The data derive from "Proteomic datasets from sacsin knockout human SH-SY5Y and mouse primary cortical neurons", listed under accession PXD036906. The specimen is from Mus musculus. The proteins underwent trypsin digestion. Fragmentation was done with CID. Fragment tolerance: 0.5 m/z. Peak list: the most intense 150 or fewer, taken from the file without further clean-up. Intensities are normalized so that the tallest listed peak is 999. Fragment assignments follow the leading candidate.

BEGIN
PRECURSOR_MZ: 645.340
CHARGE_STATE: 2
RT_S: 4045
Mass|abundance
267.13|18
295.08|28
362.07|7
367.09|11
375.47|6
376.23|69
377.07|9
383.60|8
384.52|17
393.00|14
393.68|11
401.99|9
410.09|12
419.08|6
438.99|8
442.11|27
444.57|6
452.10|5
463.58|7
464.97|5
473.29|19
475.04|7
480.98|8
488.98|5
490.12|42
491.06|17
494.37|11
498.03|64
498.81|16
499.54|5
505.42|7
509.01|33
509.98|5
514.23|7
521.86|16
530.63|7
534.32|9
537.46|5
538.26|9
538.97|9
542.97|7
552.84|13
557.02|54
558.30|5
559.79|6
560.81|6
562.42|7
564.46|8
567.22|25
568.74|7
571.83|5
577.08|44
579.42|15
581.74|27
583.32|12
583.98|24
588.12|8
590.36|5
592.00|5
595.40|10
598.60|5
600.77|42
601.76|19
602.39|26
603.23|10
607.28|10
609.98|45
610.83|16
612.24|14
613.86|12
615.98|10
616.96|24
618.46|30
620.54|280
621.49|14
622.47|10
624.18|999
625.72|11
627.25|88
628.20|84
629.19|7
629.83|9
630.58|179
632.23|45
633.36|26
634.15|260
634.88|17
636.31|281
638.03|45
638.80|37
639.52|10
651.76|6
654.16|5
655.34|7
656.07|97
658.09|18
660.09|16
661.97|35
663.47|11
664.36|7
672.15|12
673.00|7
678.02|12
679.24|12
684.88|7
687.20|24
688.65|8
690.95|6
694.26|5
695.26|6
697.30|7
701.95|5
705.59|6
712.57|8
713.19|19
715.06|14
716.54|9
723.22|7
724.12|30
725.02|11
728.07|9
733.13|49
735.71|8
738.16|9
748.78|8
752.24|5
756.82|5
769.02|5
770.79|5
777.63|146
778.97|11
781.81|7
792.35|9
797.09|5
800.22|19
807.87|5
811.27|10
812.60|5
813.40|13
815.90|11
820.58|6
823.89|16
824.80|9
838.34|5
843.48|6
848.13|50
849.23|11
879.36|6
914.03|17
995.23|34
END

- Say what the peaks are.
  {"376.23": "y1 +K[+229.1629]", "490.12": "y2 +N", "577.08": "y3 +S", "634.15": "y4 +G", "733.13": "y5 +V", "848.13": "y6 +D", "995.23": "y7 +F", "498.03": "y7++", "295.08": "b2 +FF", "442.11": "b3 +F", "557.02": "b4 +D", "656.07": "b5 +V", "638.03": "b5-H2O", "636.31": "parent-H2O++", "377.07": "y1 iso1", "491.06": "y2 iso1", "849.23": "y6 iso1"}

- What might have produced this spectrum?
  FFFDVGSNK[+229.1629]
P(correct): 99%